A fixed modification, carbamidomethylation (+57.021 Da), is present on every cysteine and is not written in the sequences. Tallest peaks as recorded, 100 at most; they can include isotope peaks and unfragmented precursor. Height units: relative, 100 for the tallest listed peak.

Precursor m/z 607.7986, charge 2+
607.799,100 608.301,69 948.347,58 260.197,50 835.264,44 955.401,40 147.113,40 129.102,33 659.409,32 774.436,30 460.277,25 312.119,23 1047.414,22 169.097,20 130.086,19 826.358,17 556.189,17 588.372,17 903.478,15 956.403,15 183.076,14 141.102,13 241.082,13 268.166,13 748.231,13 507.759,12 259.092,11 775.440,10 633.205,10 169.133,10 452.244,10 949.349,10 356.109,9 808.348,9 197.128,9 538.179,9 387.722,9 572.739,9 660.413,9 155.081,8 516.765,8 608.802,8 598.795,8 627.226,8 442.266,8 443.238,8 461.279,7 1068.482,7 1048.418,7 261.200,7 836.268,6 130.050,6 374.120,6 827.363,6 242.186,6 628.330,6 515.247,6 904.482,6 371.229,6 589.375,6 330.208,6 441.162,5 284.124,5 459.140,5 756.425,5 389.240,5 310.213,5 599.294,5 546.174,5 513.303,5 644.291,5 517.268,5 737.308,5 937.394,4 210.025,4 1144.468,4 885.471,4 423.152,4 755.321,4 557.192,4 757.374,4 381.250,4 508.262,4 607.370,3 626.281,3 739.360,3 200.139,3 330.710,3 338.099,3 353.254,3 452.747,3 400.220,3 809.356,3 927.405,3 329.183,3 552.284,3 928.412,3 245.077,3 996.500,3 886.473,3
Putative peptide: (pyro)-QAEEDAKAELK
P(correct): 99%
Modified residues: cyclisation to pyroglutamate on the N-terminus | Calculated monoisotopic mass: 1213.5826 Da | Bonds covered: 10 of 10 | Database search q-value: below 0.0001 | Residues whose order the peaks leave open: none
Ions assigned: [(147.113, "y1 +K"), (260.197, "y2 +L"), (389.240, "y3 +E"), (460.277, "y4 +A"), (588.372, "y5 +K"), (659.409, "y6 +A"), (330.208, "y6++"), (774.436, "y7 +D"), (387.722, "y7++"), (903.478, "y8 +E"), (452.244, "y8++"), (516.765, "y9++ +E"), (552.284, "y10++ +A"), (183.076, "b2 +(pyro)-QA"), (312.119, "b3 +E"), (441.162, "b4 +E"), (556.189, "b5 +D"), (627.226, "b6 +A"), (755.321, "b7 +K"), (826.358, "b8 +A"), (955.401, "b9 +E"), (1068.482, "b10 +L"), (129.102, "y1-H2O"), (130.086, "y1-NH3"), (242.186, "y2-H2O"), (371.229, "y3-H2O"), (442.266, "y4-H2O"), (756.425, "y7-H2O"), (885.471, "y8-H2O"), (443.238, "y8-H2O++"), (507.759, "y9-H2O++"), (423.152, "b4-H2O"), (538.179, "b5-H2O"), (737.308, "b7-H2O"), (808.348, "b8-H2O"), (937.394, "b9-H2O"), (155.081, "a2"), (284.124, "a3"), (927.405, "a9"), (598.795, "precursor-H2O++"), (607.799, "precursor++"), (200.139, "internal AK"), (241.082, "internal EE-H2O"), (245.077, "internal ED"), (259.092, "internal EE"), (329.183, "internal KAE"), (356.109, "internal EED-H2O"), (374.120, "internal EED"), (400.220, "internal AKAE"), (261.200, "y2 iso1"), (330.710, "y6++ iso1"), (452.747, "y8++ iso1"), (461.279, "y4 iso1"), (508.262, "y9-H2O++ iso1"), (517.268, "y9++ iso1"), (557.192, "b5 iso1"), (589.375, "y5 iso1"), (599.294, "precursor-H2O++ iso1"), (608.301, "precursor++ iso1"), (608.802, "precursor++ iso2"), (660.413, "y6 iso1"), (775.440, "y7 iso1"), (809.356, "b8-H2O iso1"), (827.363, "b8 iso1"), (886.473, "y8-H2O iso1"), (904.482, "y8 iso1"), (928.412, "a9 iso1"), (956.403, "b9 iso1")]

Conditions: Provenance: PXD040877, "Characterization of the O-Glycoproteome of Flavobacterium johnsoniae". In terms of species, the sample is from Flavobacterium johnsoniae UW101. Experimental condition: strain: UW101; extract: SDS-PAGE gel bands, trypsin digest. Proteins were proteolysed with trypsin. The instrument in this experiment was Orbitrap Fusion Lumos.